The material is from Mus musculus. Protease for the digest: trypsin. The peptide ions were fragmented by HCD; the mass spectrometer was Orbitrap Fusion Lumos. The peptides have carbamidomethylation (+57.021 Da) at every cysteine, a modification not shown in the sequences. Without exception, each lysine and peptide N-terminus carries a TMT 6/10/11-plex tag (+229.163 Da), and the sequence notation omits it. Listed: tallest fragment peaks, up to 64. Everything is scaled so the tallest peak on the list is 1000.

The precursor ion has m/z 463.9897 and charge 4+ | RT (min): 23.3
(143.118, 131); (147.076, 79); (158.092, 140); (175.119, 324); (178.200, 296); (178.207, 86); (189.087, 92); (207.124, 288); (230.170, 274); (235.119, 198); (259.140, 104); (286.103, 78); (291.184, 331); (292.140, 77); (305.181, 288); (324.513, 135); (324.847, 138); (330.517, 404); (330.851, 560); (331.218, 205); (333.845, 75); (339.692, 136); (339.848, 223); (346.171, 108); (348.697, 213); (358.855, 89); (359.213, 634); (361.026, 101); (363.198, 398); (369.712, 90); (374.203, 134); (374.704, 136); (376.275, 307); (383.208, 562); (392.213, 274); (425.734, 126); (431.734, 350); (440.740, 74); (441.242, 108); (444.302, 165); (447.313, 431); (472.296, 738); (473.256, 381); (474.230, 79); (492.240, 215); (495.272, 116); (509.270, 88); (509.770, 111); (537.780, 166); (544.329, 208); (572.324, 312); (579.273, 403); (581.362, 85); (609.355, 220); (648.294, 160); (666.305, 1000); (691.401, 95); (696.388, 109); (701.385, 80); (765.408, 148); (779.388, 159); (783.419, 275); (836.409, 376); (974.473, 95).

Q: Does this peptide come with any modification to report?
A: No modification to report.

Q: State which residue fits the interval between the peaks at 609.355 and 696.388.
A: The observed gap, 87.033, agrees with the residue mass of serine (S), 87.032.

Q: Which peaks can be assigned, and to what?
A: 175.119 (y1 +R) | 363.198 (y3 +ST) | 492.240 (y4 +E) | 579.273 (y5 +S) | 666.305 (y6 +S) | 779.388 (y7 +L) | 836.409 (y8 +G) | 359.213 (b1 +E) | 472.296 (b2 +L) | 609.355 (b3 +H) | 305.181 (b3++) | 696.388 (b4 +S) | 348.697 (b4++) | 783.419 (b5 +S) | 392.213 (b5++) | 440.740 (b6++ +P) | 509.270 (b7++ +H) | 339.848 (b7+++) | 537.780 (b8++ +G) | 358.855 (b8+++) | 158.092 (y1-NH3) | 259.140 (y2-NH3) | 346.171 (y3-NH3) | 474.230 (y4-H2O) | 648.294 (y6-H2O) | 339.692 (b4-H2O++) | 765.408 (b5-H2O) | 383.208 (b5-H2O++) | 431.734 (b6-H2O++) | 331.218 (a1) | 444.302 (a2) | 581.362 (a3) | 189.087 (internal ST) | 207.124 (internal PH-CO) | 235.119 (internal PH) | 292.140 (internal PHG) | 230.170 (whole tag) | 509.770 (b7++ 13C)

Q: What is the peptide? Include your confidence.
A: ELHSSPHGLSSESTR
Probability correct: 0.99